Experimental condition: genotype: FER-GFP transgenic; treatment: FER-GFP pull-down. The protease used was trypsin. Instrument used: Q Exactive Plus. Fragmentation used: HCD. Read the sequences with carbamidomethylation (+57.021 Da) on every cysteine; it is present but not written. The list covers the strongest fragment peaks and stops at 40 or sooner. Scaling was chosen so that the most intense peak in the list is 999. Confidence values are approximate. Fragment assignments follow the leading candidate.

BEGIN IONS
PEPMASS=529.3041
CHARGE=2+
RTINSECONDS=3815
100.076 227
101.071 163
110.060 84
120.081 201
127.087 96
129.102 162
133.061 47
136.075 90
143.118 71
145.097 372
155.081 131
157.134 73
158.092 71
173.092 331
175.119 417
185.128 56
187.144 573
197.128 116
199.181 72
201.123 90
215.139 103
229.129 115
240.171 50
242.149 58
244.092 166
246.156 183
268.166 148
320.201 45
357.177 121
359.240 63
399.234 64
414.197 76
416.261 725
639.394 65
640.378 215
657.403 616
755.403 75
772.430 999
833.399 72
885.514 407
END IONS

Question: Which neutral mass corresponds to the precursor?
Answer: The calculation (m/z − 1.00728) × 2 returns 1056.594 Da.

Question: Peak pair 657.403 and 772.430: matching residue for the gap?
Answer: The spacing of 115.027 matches aspartate (D), whose residue mass is 115.027.

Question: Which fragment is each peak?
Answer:
| m/z | ion |
|---|---|
| 101.07 | imm Q |
| 145.10 | a2 |
| 155.08 | b2-H2O |
| 157.13 | IA-CO internal |
| 158.09 | y1-NH3 |
| 173.09 | b2 |
| 175.12 | y1 |
| 185.13 | IA internal |
| 187.14 | TI-CO internal |
| 197.13 | TI-H2O internal |
| 215.14 | TI internal |
| 229.13 | y2-NH3 |
| 242.15 | QL internal |
| 244.09 | DQ internal |
| 246.16 | y2 |
| 268.17 | b3-H2O |
| 357.18 | IDQ internal |
| 359.24 | y3 |
| 399.23 | y4-NH3 |
| 414.20 | DQLG internal |
| 416.26 | y4 |
| 640.38 | y6-NH3 |
| 657.40 | y6 |
| 755.40 | y7-NH3 |
| 772.43 | y7 |
| 885.51 | y8 |

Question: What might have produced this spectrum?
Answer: ATIDQLGIAR [confident, 99%]

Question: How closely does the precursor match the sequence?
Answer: The error is +0.8 ppm, given a calculated m/z of 529.3037.